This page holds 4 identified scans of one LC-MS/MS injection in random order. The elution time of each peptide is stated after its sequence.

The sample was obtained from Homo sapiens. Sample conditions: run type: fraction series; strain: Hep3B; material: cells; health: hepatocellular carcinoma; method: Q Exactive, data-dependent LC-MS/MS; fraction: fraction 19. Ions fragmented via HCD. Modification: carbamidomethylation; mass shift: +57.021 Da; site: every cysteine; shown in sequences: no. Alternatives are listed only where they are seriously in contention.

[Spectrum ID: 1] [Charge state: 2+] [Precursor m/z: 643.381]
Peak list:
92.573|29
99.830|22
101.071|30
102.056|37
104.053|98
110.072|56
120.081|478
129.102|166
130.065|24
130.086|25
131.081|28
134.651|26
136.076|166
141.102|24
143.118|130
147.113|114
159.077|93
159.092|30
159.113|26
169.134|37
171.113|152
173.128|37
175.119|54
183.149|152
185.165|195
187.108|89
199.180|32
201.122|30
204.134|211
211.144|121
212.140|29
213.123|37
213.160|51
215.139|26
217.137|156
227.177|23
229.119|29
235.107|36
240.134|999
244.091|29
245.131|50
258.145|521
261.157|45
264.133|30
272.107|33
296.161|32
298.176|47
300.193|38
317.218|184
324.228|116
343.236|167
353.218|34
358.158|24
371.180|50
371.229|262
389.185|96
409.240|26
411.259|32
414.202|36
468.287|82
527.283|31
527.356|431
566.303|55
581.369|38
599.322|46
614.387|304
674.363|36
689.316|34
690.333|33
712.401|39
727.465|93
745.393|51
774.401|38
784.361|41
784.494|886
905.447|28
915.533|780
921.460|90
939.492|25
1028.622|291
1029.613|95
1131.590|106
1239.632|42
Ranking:
1. ASVIMGLSPILGK (confidence 99%)
Peak labels:
147.113,y1 +K
204.134,y2 +G
317.218,y3 +L
527.356,y5 +PI
614.387,y6 +S
727.465,y7 +L
784.494,y8 +G
915.533,y9 +M
1028.622,y10 +I
159.077,b2 +AS
258.145,b3 +V
371.229,b4 +I
129.102,y1-H2O
130.086,y1-NH3
187.108,y2-NH3
300.193,y3-NH3
240.134,b3-H2O
353.218,b4-H2O
131.081,a2
343.236,a4
143.118,int(GL-CO)
171.113,int(GL)
173.128,int(LS-CO)
183.149,int(PI-CO)
185.165,int(VI-CO)
199.180,int(IL-CO)
201.122,int(LS)
211.144,int(PI)
213.160,int(VI)
217.137,int(IM-CO)
227.177,int(IL)
245.131,int(IM)
298.176,int(LSP)
324.228,int(PIL)
389.185,int(MGLS)
411.259,int(LSPI)
104.053,immonium M
RT: 41.9 min

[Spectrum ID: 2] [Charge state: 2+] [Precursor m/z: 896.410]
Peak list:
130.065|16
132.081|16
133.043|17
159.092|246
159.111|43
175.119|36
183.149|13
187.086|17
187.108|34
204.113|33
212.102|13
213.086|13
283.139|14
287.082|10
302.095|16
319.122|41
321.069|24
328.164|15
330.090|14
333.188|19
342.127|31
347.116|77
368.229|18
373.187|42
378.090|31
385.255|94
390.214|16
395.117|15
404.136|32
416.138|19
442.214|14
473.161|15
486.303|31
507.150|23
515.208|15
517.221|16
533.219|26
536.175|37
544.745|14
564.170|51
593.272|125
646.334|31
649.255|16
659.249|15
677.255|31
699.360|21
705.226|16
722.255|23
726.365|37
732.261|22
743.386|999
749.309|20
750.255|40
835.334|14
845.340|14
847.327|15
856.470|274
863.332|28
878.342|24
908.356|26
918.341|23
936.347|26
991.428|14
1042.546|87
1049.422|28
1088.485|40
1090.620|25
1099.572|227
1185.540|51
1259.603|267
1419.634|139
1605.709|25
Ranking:
1. SVWCCGWLPCTPLR (confidence 99%)
Peak labels:
175.119,y1 +R
385.255,y3 +PL
486.303,y4 +T
646.334,y5 +C
743.386,y6 +P
856.470,y7 +L
1042.546,y8 +W
1099.572,y9 +G
1259.603,y10 +C
1419.634,y11 +C
1605.709,y12 +W
187.108,b2 +SV
373.187,b3 +W
533.219,b4 +C
936.347,b7 +CGW
368.229,y3-NH3
726.365,y6-NH3
515.208,b4-H2O
732.261,b6-H2O
918.341,b7-H2O
159.111,a2
908.356,a7
319.122,int(WC-CO)
321.069,int(CC)
347.116,int(WC)
378.090,int(CCG)
404.136,int(CGW)
507.150,int(WCC)
517.221,int(CGWL)
564.170,int(WCCG)
133.043,immonium C(cam)
159.092,immonium W
RT: 43.6 min

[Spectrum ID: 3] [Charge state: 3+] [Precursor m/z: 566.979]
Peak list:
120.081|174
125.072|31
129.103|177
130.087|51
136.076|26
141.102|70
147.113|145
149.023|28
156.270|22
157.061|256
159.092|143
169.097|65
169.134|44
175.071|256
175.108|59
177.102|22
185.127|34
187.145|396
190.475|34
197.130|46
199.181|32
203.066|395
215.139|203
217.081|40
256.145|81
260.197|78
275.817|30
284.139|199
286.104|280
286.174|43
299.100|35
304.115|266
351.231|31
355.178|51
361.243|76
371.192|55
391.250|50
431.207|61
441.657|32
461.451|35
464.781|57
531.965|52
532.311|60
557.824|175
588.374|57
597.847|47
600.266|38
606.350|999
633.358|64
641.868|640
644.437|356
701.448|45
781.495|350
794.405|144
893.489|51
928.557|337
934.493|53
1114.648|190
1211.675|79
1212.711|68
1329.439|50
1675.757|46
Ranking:
1. SDTIAPWFHGILTLK (confidence 99%)
Peak labels:
147.113,y1 +K
260.197,y2 +L
361.243,y3 +T
644.437,y6 +GIL
781.495,y7 +H
391.250,y7^2
928.557,y8 +F
464.781,y8^2
1114.648,y9 +W
557.824,y9^2
1211.675,y10 +P
606.350,y10^2
641.868,y11^2 +A
203.066,b2 +SD
304.115,b3 +T
129.103,y1-H2O
130.087,y1-NH3
597.847,y10-NH3^2
633.358,y11-NH3^2
286.104,b3-H2O
175.071,a2
141.102,int(AP-CO)
169.097,int(AP)
185.127,int(IA)
187.145,int(TI-CO)
197.130,int(TI-H2O)
215.139,int(TI)
217.081,int(DT)
256.145,int(PW-CO)
284.139,int(PW)
286.174,int(TIA)
355.178,int(APW)
431.207,int(PWF)
120.081,immonium F
159.092,immonium W
RT: 47.0 min

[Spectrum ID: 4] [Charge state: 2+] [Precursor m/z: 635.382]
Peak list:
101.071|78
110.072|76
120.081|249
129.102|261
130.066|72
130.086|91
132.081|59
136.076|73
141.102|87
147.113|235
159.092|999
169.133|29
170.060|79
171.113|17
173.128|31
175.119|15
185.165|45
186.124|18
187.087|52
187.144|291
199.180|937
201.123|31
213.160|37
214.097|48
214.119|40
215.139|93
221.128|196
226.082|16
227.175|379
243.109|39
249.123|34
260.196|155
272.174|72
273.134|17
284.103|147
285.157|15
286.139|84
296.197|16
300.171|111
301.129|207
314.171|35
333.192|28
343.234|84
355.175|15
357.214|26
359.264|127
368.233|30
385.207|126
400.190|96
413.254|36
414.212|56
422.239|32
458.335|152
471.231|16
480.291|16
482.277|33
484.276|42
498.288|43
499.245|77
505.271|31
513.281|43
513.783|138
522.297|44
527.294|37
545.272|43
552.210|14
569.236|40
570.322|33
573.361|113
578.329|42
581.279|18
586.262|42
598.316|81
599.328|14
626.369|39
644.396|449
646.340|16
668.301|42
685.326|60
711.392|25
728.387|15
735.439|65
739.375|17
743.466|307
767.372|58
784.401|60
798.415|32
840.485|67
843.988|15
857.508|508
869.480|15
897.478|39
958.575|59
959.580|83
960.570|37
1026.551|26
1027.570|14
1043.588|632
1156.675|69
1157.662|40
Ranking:
1. ILWNVADVVIK (confidence 99%)
Peak labels:
147.113,y1 +K
260.196,y2 +I
359.264,y3 +V
458.335,y4 +V
573.361,y5 +D
644.396,y6 +A
743.466,y7 +V
857.508,y8 +N
1043.588,y9 +W
522.297,y9^2
1156.675,y10 +L
227.175,b2 +IL
413.254,b3 +W
527.294,b4 +N
626.369,b5 +V
129.102,y1-H2O
130.086,y1-NH3
840.485,y8-NH3
513.783,y9-NH3^2
570.322,y10-NH3^2
199.180,a2
171.113,int(VA)
185.165,int(VI-CO)
186.124,int(NV-CO)
213.160,int(VI)
214.119,int(NV)
272.174,int(LW-CO)
273.134,int(WN-CO)
285.157,int(NVA)
286.139,int(VAD)
300.171,int(LW)
301.129,int(WN)
314.171,int(DVV)
385.207,int(VADV)
414.212,int(LWN)
471.231,int(WNVA)
513.281,int(LWNV)
159.092,immonium W
RT: 44.7 min